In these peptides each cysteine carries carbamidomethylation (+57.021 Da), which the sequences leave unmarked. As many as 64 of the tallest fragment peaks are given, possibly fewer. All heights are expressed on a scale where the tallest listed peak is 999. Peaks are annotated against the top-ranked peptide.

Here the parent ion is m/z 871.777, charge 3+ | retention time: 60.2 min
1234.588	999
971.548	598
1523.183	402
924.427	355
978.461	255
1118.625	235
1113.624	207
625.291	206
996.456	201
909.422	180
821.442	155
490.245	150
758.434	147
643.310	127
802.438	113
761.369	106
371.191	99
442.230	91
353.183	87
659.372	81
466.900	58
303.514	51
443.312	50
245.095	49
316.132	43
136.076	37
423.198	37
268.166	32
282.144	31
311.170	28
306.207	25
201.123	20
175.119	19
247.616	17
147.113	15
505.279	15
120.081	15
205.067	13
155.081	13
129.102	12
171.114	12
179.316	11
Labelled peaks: y(1) (147.11); y(6) (659.37); y(7) (758.43); y(10) (971.55); y(11) (1118.63); b(9) (909.42); b(10) (996.46); y(1)-H2O (129.10); b(10)-H2O (978.46); int(PM(+15.99)A) (316.13); imm(F) (120.08)
Putative IDs: {"LAHCAGAEVSPM(+15.99)AALFGGVVGQEVVK": 0.90}
Mods: oxidation on M12; Molecular formula: C114H185N31O35S2; Share of listed intensity explained: 33%; Cleavages seen: 7 of 25; Source protein: E1 ubiquitin-activating enzyme (CHLRE_09g386400v5, A8J1C1); Residues: 376-401; Protein's organism: Chlamydomonas reinhardtii; Order taken from the database: L1-V9, P11-L15, G17-V19, G21-V25

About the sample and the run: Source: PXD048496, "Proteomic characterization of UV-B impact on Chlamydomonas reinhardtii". The analysed material came from Chlamydomonas reinhardtii. Conditions of this sample: material: cells, membrane-enriched pellet; treatment: control (UV-B blocked); time: 16 h; medium: High Salt Medium. Protease for the digest: trypsin. The spectra were recorded on Q Exactive HF.